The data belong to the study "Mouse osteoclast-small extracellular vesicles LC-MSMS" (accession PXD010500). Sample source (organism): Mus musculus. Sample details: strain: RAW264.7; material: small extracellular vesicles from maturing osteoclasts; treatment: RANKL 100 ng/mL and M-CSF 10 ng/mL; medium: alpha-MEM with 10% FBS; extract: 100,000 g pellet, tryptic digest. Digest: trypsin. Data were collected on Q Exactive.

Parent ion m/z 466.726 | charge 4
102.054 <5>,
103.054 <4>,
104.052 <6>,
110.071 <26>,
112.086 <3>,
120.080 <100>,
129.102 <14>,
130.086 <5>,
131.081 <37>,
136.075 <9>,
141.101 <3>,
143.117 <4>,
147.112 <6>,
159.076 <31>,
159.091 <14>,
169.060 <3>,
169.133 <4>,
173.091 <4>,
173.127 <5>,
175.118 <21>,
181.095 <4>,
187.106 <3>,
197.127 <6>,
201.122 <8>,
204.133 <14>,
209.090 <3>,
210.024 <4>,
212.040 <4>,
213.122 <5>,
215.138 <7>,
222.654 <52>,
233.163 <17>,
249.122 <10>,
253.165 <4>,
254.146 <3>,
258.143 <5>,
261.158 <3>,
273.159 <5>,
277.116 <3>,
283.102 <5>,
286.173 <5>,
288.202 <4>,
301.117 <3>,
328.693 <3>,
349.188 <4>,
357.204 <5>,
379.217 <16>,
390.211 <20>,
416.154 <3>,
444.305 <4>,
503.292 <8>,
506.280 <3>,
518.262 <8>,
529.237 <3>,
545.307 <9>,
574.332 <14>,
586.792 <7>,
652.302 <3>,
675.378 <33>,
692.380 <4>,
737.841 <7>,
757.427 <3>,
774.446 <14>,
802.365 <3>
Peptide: LFEGNMHYDTPDIRR (99%)
Elemental formula: C81H122N24O25S
Calculated monoisotopic mass: 1862.8734 Da
Intensity explained: 48%
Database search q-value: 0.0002
Source protein: Neuropilin-2 (Nrp2, O35375)
Position in protein: 548-562
Protein's organism: Mus musculus
Residues the ladder does not order: L1-F2, G4-N5, Y8-D9, P11-D12, I13-R14
Interpreted peaks: 102.054 imm E, 104.052 imm M, 110.071 imm H, 112.086 imm R-NH3, 120.080 imm F, 136.075 imm Y, 175.118 y1, 222.654 y3^2+, 233.163 a2, 249.122 int FE-CO, 261.158 b2, 277.116 int FE, 328.693 y5^2+, 379.217 y6^2+, 416.154 int HYD, 444.305 y3, 518.262 y8^2+, 586.792 y9^2+, 652.302 y10^2+, 737.841 y12^2+, 757.427 y6, 802.365 y13^2+